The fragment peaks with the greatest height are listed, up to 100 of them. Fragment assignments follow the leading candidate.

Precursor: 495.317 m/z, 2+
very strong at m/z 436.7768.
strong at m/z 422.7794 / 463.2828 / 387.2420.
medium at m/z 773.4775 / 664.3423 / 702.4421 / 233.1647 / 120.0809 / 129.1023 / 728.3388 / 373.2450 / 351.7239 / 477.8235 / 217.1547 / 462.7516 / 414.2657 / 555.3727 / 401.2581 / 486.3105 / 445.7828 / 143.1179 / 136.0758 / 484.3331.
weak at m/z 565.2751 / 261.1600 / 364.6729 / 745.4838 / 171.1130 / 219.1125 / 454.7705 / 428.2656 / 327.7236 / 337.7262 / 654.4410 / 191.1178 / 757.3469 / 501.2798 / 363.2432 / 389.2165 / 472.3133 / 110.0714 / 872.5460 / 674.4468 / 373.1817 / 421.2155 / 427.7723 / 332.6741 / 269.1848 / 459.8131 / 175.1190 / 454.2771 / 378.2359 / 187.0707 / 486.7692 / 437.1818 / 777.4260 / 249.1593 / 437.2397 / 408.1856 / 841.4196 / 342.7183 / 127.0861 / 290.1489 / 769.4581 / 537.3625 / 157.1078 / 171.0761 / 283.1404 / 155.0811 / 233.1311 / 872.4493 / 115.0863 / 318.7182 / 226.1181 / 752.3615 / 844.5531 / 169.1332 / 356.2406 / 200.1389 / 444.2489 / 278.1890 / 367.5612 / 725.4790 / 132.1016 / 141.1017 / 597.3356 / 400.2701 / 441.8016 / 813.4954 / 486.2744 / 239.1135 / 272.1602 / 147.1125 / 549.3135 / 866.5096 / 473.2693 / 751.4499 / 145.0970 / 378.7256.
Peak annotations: 436.7768 -> b8^2, 387.2420 -> b7^2, 773.4775 -> b7, 702.4421 -> b6, 120.0809 -> immonium F, 351.7239 -> b6^2, 217.1547 -> y2, 555.3727 -> b5, 486.3105 -> prec-H2O^2, 143.1179 -> int. AV-CO, 484.3331 -> b4, 745.4838 -> a7, 171.1130 -> int. AV, 219.1125 -> int. AF, 428.2656 -> b8-NH3^2, 191.1178 -> int. AF-CO, 389.2165 -> int. AFAV, 872.5460 -> b8, 674.4468 -> a6, 427.7723 -> b8-H2O^2, 269.1848 -> b5-H2O^2, 378.2359 -> b7-H2O^2, 342.7183 -> b6-H2O^2, 290.1489 -> int. AFA, 537.3625 -> b5-H2O, 844.5531 -> a8, 356.2406 -> b3, 200.1389 -> int. AK, 278.1890 -> b5^2, 378.7256 -> b7-NH3^2
Assignment: RAKKAFAVV
Conf.: 99%
PTMs: none
Formula: C46H80N14O10
Intensity explained: 47%
Source protein: Fucose mutarotase (FUOM, A2VDF0)
Location: 122-130
Measured neutral mass: 988.619 Da
Residues whose order the peaks leave open: R1-K3

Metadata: Sample from Homo sapiens. Conditions of this sample: extract: HLA-I bound peptides (immunoprecipitation). Protease treatment was omitted before the peptides were measured. Spectra were acquired by HCD fragmentation; the instrument was Orbitrap Fusion Lumos.